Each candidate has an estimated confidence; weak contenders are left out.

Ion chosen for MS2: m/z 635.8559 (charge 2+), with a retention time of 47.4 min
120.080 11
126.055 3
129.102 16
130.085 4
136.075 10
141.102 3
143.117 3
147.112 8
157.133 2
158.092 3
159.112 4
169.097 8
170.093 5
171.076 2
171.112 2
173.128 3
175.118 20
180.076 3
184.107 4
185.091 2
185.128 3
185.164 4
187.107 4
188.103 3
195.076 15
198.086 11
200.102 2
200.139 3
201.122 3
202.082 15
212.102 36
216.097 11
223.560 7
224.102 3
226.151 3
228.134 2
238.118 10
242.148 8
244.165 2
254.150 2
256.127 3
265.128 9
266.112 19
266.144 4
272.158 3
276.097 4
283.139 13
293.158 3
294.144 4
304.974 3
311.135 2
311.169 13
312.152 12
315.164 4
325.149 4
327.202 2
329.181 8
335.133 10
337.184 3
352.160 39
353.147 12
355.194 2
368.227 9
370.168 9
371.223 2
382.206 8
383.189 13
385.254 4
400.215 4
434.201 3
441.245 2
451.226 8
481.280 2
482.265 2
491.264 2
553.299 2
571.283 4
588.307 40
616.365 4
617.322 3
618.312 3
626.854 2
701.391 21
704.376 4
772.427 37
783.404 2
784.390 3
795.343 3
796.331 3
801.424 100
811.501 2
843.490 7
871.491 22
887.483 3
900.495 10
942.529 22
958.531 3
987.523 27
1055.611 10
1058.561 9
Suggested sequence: QSLAVALPSQTR
Match confidence: very high
Formula: C54H95N17O18 | Precursor mass error: -5.4 ppm | Explained intensity: 33% | Backbone bonds with an ion: 7 of 11 | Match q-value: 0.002 | Protein match: Pleiotropic regulator 1 (Plrg1, Q922V4) | Precursor neutral mass: 1269.697 Da | Termini: one end was not made by the enzyme | Stretches of unproven order: Q1-S2, P8-T11
Assignments: 175.118 y1, 588.307 y5, 701.391 y6, 772.427 y7, 871.491 y8, 942.529 y9, 1055.611 y10, 216.097 b2, 329.181 b3, 400.215 b4, 158.092 y1-NH3, 571.283 y5-NH3, 198.086 b2-H2O, 311.169 b3-H2O, 312.152 b3-NH3, 382.206 b4-H2O, 383.189 b4-NH3, 553.299 b6-NH3, 188.103 a2, 626.854 precursor-H2O^2, 242.148 internal AVA, 254.150 internal SLA-H2O, 272.158 internal SLA

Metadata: Material from Mus musculus was analysed. The enzyme used for digestion was trypsin. Instrument: Q Exactive HF; fragmentation: HCD.